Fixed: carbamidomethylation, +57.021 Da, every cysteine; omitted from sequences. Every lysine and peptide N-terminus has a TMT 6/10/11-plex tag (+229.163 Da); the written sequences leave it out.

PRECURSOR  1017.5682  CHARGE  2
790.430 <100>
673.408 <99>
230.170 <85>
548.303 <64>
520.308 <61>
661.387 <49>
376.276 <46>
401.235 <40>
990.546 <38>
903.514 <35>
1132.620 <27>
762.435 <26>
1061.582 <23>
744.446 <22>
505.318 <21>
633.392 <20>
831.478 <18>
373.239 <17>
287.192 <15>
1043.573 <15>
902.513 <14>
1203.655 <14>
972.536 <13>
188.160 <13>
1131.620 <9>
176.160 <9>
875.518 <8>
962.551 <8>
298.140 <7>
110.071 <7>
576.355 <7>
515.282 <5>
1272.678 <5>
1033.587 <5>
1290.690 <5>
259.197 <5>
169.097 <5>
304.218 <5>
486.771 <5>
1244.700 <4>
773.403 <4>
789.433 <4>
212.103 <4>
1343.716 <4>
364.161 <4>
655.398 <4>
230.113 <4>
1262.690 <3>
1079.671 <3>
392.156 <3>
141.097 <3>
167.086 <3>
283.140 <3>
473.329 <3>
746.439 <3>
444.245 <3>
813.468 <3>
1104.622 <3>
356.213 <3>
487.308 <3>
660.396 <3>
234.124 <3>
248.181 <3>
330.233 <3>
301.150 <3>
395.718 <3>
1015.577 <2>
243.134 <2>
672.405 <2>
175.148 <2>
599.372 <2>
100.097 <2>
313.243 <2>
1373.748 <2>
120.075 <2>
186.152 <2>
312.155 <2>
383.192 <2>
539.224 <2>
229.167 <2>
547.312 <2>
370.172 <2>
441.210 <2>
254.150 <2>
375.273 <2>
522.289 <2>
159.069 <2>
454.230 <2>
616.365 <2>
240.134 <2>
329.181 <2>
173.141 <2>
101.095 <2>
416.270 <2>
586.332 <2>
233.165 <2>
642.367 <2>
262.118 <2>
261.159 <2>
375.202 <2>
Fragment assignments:
y1 376.276
y2 505.318
y3 576.355
y4 673.408
y5 744.446
y6 831.478
y7 902.513
y10 1131.620
y11 1244.700
y12 1373.748
b1 287.192
b2 401.235
b3 548.303
b4 661.387
b5 790.430
b6 903.514
b7 990.546
b8 1061.582
b9 1132.620
b10 1203.655
b11 1290.690
y2-H2O 487.308
y4-H2O 655.398
y6-H2O 813.468
b5-NH3 773.403
b7-H2O 972.536
b8-H2O 1043.573
b11-H2O 1272.678
b12-H2O 1343.716
a1 259.197
a2 373.239
a3 520.308
a4 633.392
a5 762.435
a6 875.518
a7 962.551
a8 1033.587
a9 1104.622
a11 1262.690
int. AP 169.097
int. SAA-H2O 212.103
int. SAA 230.113
int. FL-CO 233.165
int. NF-CO 234.124
int. APA 240.134
int. LE 243.134
int. FL 261.159
int. NF 262.118
int. PAE 298.140
int. SAAA 301.150
int. NFL 375.202
tag ion 230.170
Best match: GNFLELSAAASAPAEK
Reliability: 99%
Modified residues: only the fixed ones | Formula: C85[13C]8H150N20[15N]2O28 | Calculated mass: 2033.1199 Da | Precursor mass error: +1.0 ppm | Intensity explained: 87% | Bond coverage: 15 of 15 | Protein match: von Willebrand factor A domain-containing protein 1 (VWA1, Q6PCB0) | Location: 173-188 | Organism: Homo sapiens | Precursor neutral mass: 2033.122 Da | Order not fixed by the main ion series: none

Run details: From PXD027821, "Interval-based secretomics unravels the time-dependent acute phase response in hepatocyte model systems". Material from Homo sapiens was analysed. The sample: material: secretome (cell culture supernatant). The proteins underwent trypsin digestion. The data come from Q Exactive.